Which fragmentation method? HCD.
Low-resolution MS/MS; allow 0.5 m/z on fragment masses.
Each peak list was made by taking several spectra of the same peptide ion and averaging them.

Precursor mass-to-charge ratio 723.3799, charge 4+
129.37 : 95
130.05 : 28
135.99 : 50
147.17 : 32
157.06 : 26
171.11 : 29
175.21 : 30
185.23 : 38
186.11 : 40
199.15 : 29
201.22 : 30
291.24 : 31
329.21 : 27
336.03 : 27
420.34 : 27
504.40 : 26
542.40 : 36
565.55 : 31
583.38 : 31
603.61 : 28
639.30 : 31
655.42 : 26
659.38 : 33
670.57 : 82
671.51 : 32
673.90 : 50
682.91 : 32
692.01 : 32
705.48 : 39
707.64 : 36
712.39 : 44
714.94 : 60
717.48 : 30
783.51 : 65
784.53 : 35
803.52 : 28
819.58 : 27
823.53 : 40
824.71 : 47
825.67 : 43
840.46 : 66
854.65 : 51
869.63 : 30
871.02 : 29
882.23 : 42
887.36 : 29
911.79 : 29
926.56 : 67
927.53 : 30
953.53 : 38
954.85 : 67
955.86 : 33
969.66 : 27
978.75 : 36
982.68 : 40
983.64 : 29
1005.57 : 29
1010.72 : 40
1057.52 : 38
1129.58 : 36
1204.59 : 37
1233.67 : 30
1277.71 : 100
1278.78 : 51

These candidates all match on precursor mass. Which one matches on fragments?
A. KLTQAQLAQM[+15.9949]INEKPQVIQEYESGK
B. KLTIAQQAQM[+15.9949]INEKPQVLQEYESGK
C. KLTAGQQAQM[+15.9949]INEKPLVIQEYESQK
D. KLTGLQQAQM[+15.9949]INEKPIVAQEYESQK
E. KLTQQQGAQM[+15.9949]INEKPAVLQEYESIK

KLTQAQLAQM[+15.9949]INEKPQVIQEYESGK (A).

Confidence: high
Peak annotations: 147.17 = y1; 291.24 = y3; 336.03 = b6++; 420.34 = y4; 542.40 = b5; 565.55 = b10++; 583.38 = y5; 712.39 = y6; 783.51 = b7; 784.53 = b7 M+1; 824.71 = b21+++ or y14++; 840.46 = y7; 854.65 = b8; 953.53 = y8; 954.85 = y16++; 969.66 = b17++; 982.68 = b9; 983.64 = b9 M+1; 1129.58 = b10; 1277.71 = y11; 1278.78 = y11 M+1